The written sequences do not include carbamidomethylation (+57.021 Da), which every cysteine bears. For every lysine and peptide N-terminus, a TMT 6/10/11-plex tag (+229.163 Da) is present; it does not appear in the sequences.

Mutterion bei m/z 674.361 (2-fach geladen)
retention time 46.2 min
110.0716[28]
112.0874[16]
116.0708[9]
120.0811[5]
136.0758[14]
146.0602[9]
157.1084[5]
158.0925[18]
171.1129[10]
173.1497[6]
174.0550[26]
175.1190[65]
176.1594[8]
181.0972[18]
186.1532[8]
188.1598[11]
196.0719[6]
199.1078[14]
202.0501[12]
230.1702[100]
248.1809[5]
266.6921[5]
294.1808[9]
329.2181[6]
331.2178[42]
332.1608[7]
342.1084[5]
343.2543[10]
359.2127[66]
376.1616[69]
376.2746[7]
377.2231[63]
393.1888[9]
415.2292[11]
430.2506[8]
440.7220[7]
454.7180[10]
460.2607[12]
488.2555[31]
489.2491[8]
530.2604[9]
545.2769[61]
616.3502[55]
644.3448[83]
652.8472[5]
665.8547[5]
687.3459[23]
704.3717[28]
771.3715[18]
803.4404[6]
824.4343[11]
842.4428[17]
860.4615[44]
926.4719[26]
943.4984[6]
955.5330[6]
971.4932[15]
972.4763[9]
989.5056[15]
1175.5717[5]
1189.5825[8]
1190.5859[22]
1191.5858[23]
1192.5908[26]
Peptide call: EEGVPTLW(diox)R
Estimated probability: 90%
Not ruled out: none
Modified residues: dioxidation on W8
Bond coverage: 7 of 8
Protein: Mitochondrial 2-oxoglutarate/malate carrier protein (Slc25a11, Q9CR62)
Location: 174-182
Protein's organism: Mus musculus
Assigned peaks:
110.0716[28] (?)
112.0874[16] (R-NH3 immonium)
116.0708[9] (?)
120.0811[5] (?)
136.0758[14] (?)
146.0602[9] (?)
157.1084[5] (y(1)-H2O)
158.0925[18] (y(1)-NH3)
171.1129[10] (internal-PT-CO)
173.1497[6] (?)
174.0550[26] (?)
175.1190[65] (y(1))
176.1594[8] (?)
181.0972[18] (internal-PT-H2O)
186.1532[8] (?)
188.1598[11] (?)
196.0719[6] (?)
199.1078[14] (internal-PT)
202.0501[12] (?)
230.1702[100] (whole tag)
248.1809[5] (?)
266.6921[5] (?)
294.1808[9] (?)
329.2181[6] (?)
331.2178[42] (a(1))
332.1608[7] (internal-LW(diox))
342.1084[5] (?)
343.2543[10] (?)
359.2127[66] (b(1))
376.1616[69] (y(2)-NH3)
376.2746[7] (?)
377.2231[63] (?)
393.1888[9] (y(2))
415.2292[11] (?)
430.2506[8] (?)
440.7220[7] (?)
454.7180[10] (?)
460.2607[12] (a(2))
488.2555[31] (b(2))
489.2491[8] (y(3)-NH3)
530.2604[9] (internal-PTLW(diox))
545.2769[61] (b(3))
616.3502[55] (a(4))
644.3448[83] (b(4))
652.8472[5] (?)
665.8547[5] (?)
687.3459[23] (y(5)-NH3)
704.3717[28] (y(5))
771.3715[18] (?)
803.4404[6] (y(6))
824.4343[11] (b(6)-H2O)
842.4428[17] (b(6))
860.4615[44] (y(7))
926.4719[26] (?)
943.4984[6] (?)
955.5330[6] (b(7))
971.4932[15] (y(8)-H2O)
972.4763[9] (y(8)-NH3)
989.5056[15] (y(8))
1175.5717[5] (?)
1189.5825[8] (?)
1190.5859[22] (?)
1191.5858[23] (?)
1192.5908[26] (?)

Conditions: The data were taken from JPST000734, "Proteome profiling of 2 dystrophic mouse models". Species: Mus musculus. The sample: strain: C57BL/6 background; material: tibialis anterior muscle; health: mixed: healthy and Duchenne muscular dystrophy models; time: 16 weeks of age; multiplexed genotypes: wild type, mdx, mdx52 (3 mice each); fraction: IEF fraction 22. The peptides come from proteins digested with trypsin. Acquisition: HCD on Q Exactive.